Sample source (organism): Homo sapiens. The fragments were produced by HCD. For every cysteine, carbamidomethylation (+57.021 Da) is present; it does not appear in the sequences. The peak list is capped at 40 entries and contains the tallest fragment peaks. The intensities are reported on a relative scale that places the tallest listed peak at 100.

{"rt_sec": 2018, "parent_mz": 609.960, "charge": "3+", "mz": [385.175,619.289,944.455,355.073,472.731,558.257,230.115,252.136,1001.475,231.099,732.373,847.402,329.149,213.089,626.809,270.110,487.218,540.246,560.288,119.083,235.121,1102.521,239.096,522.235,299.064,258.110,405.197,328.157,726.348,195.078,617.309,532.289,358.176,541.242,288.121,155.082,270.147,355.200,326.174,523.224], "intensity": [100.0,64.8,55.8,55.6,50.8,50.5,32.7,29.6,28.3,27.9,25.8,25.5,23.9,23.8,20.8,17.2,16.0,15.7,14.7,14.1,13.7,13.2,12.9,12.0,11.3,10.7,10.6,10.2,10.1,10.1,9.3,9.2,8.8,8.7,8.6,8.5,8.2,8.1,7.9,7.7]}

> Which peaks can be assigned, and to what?
internal GP 155.082
b2-NH3 213.089
b2 230.115
y2 231.099
internal PH 235.121
internal PGP 252.136
internal QE 258.110
y3-H2O 270.110
internal PAT 270.147
y3 288.121
internal PDL 326.174
internal QEA 329.149
b3 358.176
y4 385.175
y9²⁺ 472.731
b4 487.218
y5 522.235
b5-H2O 540.246
b5 558.257
internal PDLPH 560.288
y6 619.289
y13-H2O²⁺ 626.809
b7 726.348
y7 732.373
y8 847.402
y9 944.455
y10 1001.475
y11 1102.521

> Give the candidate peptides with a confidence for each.
TQQEAPATGPDLPHPGPD (prob. 99%)

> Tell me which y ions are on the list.
y2, y3, y4, y5, y6, y7, y8, y9, y10 and y11.

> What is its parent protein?
Sorting nexin-20 (SNX20, Q7Z614), residues 23 to 40.

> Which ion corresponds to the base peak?
m/z 385.175 is labelled y4, which refers to the last 4 residues (PGPD), charge 1+.